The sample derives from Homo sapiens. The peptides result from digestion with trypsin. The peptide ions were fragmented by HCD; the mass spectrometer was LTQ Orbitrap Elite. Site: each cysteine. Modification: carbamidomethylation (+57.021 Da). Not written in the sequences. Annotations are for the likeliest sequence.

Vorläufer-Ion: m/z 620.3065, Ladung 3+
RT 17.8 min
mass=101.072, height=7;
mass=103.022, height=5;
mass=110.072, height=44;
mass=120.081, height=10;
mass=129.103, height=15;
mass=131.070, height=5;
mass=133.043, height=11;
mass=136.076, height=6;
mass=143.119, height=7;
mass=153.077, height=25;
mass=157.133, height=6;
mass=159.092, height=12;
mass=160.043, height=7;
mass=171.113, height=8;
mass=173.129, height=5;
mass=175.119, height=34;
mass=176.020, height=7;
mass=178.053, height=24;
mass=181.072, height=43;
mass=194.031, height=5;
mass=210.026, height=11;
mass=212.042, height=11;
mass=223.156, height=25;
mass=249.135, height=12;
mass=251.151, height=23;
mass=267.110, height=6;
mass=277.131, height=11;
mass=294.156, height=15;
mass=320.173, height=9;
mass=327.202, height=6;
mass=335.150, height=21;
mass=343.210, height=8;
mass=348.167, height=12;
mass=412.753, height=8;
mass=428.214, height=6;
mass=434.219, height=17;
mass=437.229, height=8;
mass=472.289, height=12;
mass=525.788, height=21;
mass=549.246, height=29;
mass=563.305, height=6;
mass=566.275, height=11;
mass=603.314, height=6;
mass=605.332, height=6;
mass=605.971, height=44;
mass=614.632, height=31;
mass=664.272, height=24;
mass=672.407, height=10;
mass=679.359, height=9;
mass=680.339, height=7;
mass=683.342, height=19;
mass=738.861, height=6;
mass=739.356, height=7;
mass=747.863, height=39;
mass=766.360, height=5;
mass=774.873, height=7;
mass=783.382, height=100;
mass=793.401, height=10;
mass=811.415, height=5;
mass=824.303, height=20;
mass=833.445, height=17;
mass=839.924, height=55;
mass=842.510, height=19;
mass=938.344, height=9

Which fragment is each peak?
{"175.119": "y1+", "603.314": "y5+", "525.788": "y8++", "683.342": "y11++", "747.863": "y12++", "783.382": "y13++", "839.924": "y14++", "181.072": "b1+", "294.156": "b2+", "738.861": "y12-H2O++", "739.356": "y12-NH3++", "774.873": "y13-NH3++", "153.077": "a1+", "614.632": "precursor-NH3+++", "143.119": "internal-VA-CO", "171.113": "internal-VA", "110.072": "immonium H", "136.076": "immonium Y"}

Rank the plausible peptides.
(carb)-HIAEEADRKYEEVAR, very likely

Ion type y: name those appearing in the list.
y1, y5, y8, y11, y12, y13 and y14.

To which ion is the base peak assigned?
The peak at m/z 783.382 is assigned to y13++, which represents the last 13 residues (AEEADRKYEEVAR), charge 2+.

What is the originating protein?
Tropomyosin alpha-3 chain (TPM3, P06753), residues 154 to 168; it is shared, with other genes numbering 1.